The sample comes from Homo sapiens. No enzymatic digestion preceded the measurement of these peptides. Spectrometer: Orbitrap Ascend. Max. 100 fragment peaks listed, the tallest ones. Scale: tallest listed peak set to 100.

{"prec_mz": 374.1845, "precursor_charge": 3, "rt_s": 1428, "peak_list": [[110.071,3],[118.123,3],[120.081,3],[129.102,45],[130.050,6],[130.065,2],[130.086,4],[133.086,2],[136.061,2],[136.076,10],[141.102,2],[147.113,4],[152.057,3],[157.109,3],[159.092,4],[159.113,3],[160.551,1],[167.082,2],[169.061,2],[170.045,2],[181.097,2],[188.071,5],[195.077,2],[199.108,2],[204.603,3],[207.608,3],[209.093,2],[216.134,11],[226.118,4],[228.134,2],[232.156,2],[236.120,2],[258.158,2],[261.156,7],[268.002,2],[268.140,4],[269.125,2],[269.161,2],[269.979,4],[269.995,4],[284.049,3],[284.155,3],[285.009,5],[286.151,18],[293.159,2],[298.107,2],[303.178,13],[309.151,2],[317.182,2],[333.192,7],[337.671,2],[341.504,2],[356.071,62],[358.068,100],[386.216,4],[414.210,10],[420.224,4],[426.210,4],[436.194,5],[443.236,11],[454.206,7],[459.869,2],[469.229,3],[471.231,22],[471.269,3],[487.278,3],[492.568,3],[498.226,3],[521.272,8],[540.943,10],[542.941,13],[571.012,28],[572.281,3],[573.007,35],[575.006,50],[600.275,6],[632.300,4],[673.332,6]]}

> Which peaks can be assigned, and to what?
y(2) at 333.192; y(3) at 420.224; y(4) at 521.272; b(2) at 286.151; b(3) at 414.210; b(3)(2+) at 207.608; b(4) at 471.231; b(4)(2+) at 236.120; b(5) at 600.275; y(5)-18 at 632.300; b(2)-18 at 268.140; b(2)-17 at 269.125; b(4)-17 at 454.206; a(2) at 258.158; a(3) at 386.216; a(4) at 443.236; a(5) at 572.281; imm W at 159.092

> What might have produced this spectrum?
REQGETSKW
How sure: confident, 99%
Other contenders: none